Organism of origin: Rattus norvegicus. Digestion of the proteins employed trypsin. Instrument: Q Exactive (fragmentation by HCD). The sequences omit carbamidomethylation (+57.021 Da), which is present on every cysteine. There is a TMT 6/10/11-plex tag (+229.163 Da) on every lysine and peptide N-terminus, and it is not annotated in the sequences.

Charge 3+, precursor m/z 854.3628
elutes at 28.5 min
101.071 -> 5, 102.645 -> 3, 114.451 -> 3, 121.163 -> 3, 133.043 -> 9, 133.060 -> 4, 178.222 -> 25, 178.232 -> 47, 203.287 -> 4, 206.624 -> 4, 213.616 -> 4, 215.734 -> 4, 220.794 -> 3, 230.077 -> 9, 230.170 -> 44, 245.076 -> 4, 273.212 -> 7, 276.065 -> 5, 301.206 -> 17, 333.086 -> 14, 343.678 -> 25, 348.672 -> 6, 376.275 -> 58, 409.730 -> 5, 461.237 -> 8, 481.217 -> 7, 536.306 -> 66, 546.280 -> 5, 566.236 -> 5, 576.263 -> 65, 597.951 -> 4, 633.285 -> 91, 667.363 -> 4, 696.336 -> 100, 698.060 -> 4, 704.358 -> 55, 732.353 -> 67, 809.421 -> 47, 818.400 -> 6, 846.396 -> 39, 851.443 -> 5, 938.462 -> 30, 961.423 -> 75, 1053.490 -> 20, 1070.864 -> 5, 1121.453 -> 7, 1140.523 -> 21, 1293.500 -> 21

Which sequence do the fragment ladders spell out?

Taking the precursor at m/z 854.3628 with its charge of 3+, we get a neutral mass of 2560.067 Da.

Beginning at water plus a proton (19.018), read the y ions from the C-terminus:
y1 376.275: +357.257 = K(+229.16)
y2 536.306: +160.031 = C(+57.02)
y3 696.336: +160.030 = C(+57.02)
y4 809.421: +113.085 = L/I
y5 938.462: +129.041 = E
y6 1053.490: +115.028 = D
y7 1140.523: +87.033 = S
Gap from the last y ion to MH+: 1420.55 = an unresolved gap

b series, N-terminal residue first, counted from a proton (1.007):
b1 301.206: +300.199 = A with the terminal +229.16
b2 461.237: +160.031 = C(+57.02)
b3 576.263: +115.026 = D
b4 633.285: +57.022 = G
b5 732.353: +99.068 = V
b6 846.396: +114.043 = N
b7 961.423: +115.027 = D
b8 1121.453: +160.030 = C(+57.02)
b10 1293.500: +172.047 = a mass that would fit D + G

Between the cleavages of b 1293.500 and y 1140.523, by the precursor mass: 128.06 = Q

These singly charged ions give only part of the sequence: ACDGVNDC{172.047}QSDELCCK. L is written for L/I.

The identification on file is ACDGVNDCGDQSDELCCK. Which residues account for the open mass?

172.047 = GD (calculated 172.048)
Whole peptide: calculated 2560.070 Da, measured 2560.067.

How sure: 0.99
Peak annotations: 101.071 Imm-Q; 133.043 Imm-C(cam); 230.077 internal-ND; 230.170 tag ion; 245.076 internal-DE; 273.212 a1; 276.065 internal-CD; 301.206 b1; 333.086 internal-CDG; 348.672 y3^2; 376.275 y1; 461.237 b2; 536.306 y2; 576.263 b3; 633.285 b4; 696.336 y3; 704.358 a5; 732.353 b5; 809.421 y4; 818.400 a6; 846.396 b6; 938.462 y5; 961.423 b7; 1053.490 y6; 1121.453 b8; 1140.523 y7; 1293.500 b10